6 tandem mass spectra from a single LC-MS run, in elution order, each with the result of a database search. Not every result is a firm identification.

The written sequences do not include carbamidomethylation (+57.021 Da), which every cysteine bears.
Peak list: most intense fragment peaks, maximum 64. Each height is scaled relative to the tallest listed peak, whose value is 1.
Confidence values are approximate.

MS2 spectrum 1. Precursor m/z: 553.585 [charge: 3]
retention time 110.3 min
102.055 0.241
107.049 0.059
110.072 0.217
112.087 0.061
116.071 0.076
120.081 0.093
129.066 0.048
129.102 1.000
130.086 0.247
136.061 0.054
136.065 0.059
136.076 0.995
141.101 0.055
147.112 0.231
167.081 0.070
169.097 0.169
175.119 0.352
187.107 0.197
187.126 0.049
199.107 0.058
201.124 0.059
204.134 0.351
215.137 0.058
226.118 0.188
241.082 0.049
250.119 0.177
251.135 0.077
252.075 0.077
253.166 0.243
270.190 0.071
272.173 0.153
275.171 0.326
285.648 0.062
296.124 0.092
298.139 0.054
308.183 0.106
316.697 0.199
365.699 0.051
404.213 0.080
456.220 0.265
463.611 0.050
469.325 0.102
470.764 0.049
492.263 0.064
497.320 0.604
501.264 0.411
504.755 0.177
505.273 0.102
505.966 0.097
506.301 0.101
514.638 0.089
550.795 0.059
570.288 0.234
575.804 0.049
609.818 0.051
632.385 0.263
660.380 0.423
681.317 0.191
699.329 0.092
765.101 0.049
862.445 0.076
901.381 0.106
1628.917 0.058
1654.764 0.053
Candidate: IRLNYSDES(+79.97)PEAGK
Confidence: firm
Close rivals: none
Peaks accounted for:
ion	m/z
Imm-E	102.055
Imm-R-NH3	112.087
internal-AG	129.066
y1-H2O	129.102
y1-NH3	130.086
Imm-Y	136.076
y1	147.112
y2-NH3	187.107
y2	204.134
y5++	251.135
b2-NH3	253.166
b2	270.190
y3	275.171
y6-H3PO4++	285.648
internal-PEA	298.139
b6-NH3++	365.699
y4	404.213
a4	469.325
b4	497.320
y5	501.264
y6-H3PO4	570.288
a5	632.385
b5	660.380
y7-H3PO4	699.329
b7	862.445
y9-H3PO4	901.381

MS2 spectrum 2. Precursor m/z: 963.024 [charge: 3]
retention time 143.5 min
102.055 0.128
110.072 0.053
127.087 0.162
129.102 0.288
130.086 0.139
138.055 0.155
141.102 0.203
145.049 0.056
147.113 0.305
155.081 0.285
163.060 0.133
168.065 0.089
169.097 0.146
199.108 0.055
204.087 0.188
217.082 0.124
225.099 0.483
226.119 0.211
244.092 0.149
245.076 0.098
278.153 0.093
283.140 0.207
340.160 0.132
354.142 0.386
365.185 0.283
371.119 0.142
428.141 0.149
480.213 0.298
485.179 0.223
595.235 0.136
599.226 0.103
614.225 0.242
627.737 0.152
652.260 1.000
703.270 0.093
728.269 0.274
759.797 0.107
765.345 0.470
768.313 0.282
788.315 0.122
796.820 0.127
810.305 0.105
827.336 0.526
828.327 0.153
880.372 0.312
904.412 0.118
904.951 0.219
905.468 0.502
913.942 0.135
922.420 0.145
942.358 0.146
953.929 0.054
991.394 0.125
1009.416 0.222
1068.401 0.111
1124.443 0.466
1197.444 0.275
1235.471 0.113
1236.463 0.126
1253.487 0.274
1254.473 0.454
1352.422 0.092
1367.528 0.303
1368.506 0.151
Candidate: SHEMENVDS(+79.97)GEGPANEDEDIGDDSMK
Confidence: firm
Close rivals: none
Peaks accounted for:
ion	m/z
Imm-E	102.055
Imm-H	110.072
internal-GP-CO	127.087
y1-H2O	129.102
y1-NH3	130.086
internal-PA-CO	141.102
y1	147.113
internal-GP	155.081
internal-PA	169.097
internal-ED-CO	217.082
b2	225.099
internal-GPA	226.119
internal-EN	244.092
internal-ED	245.076
y2	278.153
internal-PAN	283.140
internal-GPAN	340.160
b3	354.142
y3	365.185
y4	480.213
b4	485.179
y5	595.235
b11-H3PO4++	599.226
b5	614.225
b12-H3PO4++	627.737
y6	652.260
b6	728.269
y14-NH3++	759.797
y7	765.345
y14++	768.313
y15-NH3++	788.315
y15++	796.820
b7-NH3	810.305
b7	827.336
y8	880.372
b8	942.358
y9-H2O	991.394
y9	1009.416
b10-H3PO4	1068.401
y10	1124.443
b11-H3PO4	1197.444
y11-H2O	1235.471
y11-NH3	1236.463
y11	1253.487
b12-H3PO4	1254.473
y12	1367.528

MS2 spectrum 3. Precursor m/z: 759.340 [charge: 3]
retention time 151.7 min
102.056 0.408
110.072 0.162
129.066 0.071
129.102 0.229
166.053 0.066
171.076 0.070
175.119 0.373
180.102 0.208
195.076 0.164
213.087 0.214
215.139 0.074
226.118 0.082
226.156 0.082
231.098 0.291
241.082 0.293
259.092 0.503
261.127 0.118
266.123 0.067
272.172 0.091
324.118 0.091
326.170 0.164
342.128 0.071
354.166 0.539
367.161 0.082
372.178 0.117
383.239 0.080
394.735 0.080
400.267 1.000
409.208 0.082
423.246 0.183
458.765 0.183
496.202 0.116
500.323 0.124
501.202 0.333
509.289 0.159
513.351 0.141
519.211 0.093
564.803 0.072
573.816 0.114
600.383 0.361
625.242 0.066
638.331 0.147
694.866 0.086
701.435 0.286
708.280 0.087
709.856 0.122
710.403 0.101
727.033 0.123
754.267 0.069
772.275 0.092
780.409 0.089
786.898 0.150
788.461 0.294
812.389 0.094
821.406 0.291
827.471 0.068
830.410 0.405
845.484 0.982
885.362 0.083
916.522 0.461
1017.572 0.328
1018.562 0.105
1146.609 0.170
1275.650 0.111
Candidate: EELM(+15.99)SS(+79.97)DLEETAGSTSIPKR
Confidence: good
Close rivals: none
Peaks accounted for:
ion	m/z
a1	102.056
internal-AG	129.066
y1	175.119
internal-PK	226.156
a2	231.098
b2-H2O	241.082
b2	259.092
internal-LM(+15.99)	261.127
b3-H2O	354.166
b3	372.178
y3-NH3	383.239
y7++	394.735
y3	400.267
y8++	423.246
y9++	458.765
b4-H2O	501.202
y10++	509.289
y4	513.351
b4	519.211
y11-H2O++	564.803
y5	600.383
y12++	638.331
y13++	694.866
y6	701.435
y15-H3PO4++	786.898
y7	788.461
y8-H2O	827.471
y16-H3PO4++	830.410
y8	845.484
y9	916.522
y10	1017.572
y11	1146.609
y12	1275.650

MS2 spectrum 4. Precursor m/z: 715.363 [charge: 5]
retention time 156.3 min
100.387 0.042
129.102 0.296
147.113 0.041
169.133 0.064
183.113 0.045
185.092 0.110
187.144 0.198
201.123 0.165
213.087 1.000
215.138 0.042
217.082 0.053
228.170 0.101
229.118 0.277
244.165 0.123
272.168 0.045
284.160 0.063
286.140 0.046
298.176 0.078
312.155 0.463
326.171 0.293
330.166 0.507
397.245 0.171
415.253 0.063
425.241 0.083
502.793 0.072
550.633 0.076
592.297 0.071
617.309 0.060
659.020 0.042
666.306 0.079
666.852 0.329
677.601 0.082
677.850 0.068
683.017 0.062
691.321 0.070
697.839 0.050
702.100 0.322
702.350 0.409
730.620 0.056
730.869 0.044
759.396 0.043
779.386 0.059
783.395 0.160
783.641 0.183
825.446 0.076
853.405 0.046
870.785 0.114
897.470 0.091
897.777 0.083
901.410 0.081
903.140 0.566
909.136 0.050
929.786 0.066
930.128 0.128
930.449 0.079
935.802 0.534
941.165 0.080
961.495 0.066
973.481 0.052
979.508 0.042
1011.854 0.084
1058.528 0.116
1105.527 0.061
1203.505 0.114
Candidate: LDTIPDIPPPRPPKPHPAHDRS(+79.97)PVETCSIPR
Confidence: good
Close rivals: none
Peaks accounted for:
ion	m/z
a2	201.123
b2	229.118
y2	272.168
internal-SIP	298.176
b3-H2O	312.155
internal-IPD	326.171
b3	330.166
b4-H2O	425.241
y11++	691.321
y15++	901.410
y24+++	935.802
y8	961.495
y25+++	973.481
y26+++	1011.854
y9	1058.528

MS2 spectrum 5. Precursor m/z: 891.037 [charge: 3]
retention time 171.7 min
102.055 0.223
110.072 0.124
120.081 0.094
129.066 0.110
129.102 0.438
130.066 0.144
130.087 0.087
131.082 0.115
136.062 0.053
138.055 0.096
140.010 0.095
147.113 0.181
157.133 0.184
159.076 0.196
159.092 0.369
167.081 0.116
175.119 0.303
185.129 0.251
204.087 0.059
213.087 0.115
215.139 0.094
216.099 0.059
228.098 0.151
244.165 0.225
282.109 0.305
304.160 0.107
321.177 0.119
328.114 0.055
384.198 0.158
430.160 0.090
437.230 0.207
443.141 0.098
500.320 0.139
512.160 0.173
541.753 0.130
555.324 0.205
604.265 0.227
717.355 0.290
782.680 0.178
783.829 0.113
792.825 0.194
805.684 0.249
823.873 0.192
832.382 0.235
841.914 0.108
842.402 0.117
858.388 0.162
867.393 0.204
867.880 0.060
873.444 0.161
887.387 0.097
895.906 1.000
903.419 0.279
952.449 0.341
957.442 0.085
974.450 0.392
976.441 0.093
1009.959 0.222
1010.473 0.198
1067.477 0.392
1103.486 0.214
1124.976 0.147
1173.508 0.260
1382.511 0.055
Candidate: RSAS(+79.97)PDDDLGSSNWEAADLGNEER
Confidence: tentative
Close rivals: RSASPDDDLGS(+79.97)SNWEAADLGNEER, speculative; RS(+79.97)ASPDDDLGSSNWEAADLGNEER, speculative; RSASPDDDLGSS(+79.97)NWEAADLGNEER, speculative
The fragments leave the site open.
Peaks accounted for for the leading candidate:
ion	m/z
Imm-E	102.055
Imm-W	159.092
y1	175.119
y2	304.160
internal-PDD	328.114
b4-H3PO4	384.198
internal-PDDD	443.141
y5	604.265
y6	717.355
y7	832.382
precursor-H3PO4+++	858.388
y8	903.419
y9-NH3	957.442
y9	974.450
y10	1103.486
b13	1382.511

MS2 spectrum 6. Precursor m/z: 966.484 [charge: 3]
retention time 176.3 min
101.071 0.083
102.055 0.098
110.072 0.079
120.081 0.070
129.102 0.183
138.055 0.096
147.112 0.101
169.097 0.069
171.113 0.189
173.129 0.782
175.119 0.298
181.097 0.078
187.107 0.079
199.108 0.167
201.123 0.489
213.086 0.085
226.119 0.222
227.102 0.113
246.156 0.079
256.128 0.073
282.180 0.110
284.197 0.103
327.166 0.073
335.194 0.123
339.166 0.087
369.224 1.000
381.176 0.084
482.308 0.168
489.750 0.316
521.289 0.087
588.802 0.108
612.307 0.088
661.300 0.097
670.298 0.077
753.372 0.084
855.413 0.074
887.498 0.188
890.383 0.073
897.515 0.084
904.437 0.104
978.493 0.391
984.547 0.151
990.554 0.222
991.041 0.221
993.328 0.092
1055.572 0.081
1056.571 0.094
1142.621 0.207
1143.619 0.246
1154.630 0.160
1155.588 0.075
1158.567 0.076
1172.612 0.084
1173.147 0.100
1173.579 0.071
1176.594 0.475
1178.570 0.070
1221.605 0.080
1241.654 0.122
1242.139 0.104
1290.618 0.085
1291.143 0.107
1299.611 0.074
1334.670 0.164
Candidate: LSVGSVTSRPSTPT(+79.97)LGTPTPQTMSVSTK
Confidence: tentative
Close rivals: LSVGSVTSRPST(+79.97)PTLGTPTPQTMSVSTK, speculative; LSVGSVTSRPS(+79.97)TPTLGTPTPQTMSVSTK, speculative; LSVGSVTSRPSTPTLGT(+79.97)PTPQTMSVSTK, speculative
The fragments leave the site open.
Peaks accounted for for the leading candidate:
ion	m/z
Imm-Q	101.071
y1-H2O	129.102
y1	147.112
internal-SV-H2O	169.097
internal-LG	171.113
a2	173.129
internal-TP-H2O	181.097
internal-SV	187.107
internal-TP	199.108
b2	201.123
internal-PQ	226.119
internal-GTP	256.128
b3-H2O	282.180
internal-TPQ	327.166
y3	335.194
y9++	489.750
y5	521.289
y11++	588.802
y7	753.372
b9	887.498
y9	978.493
b10	984.547
b12-H2O	1154.630
b12-NH3	1155.588
y11-H2O	1158.567
b12	1172.612
y11	1176.594
y25-H2O++	1290.618
y25++	1299.611
y13	1334.670

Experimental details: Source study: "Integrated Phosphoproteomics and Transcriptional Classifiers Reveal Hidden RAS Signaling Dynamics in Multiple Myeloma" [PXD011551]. Sample species: Homo sapiens. Cells lysed in guanidine HCl, trypsin digested, desalted on C18, phosphopeptides enriched by Fe3+-IMAC; nanoLC 3.5 h gradient on C18, Q Exactive Plus, data-dependent HCD, label-free. Sample details: health: multiple myeloma; strain: AMO-1; extract: phosphopeptide enrichment (Fe3+-IMAC). Proteins were cut into peptides with trypsin. Recorded with HCD fragmentation (instrument: Q Exactive Plus).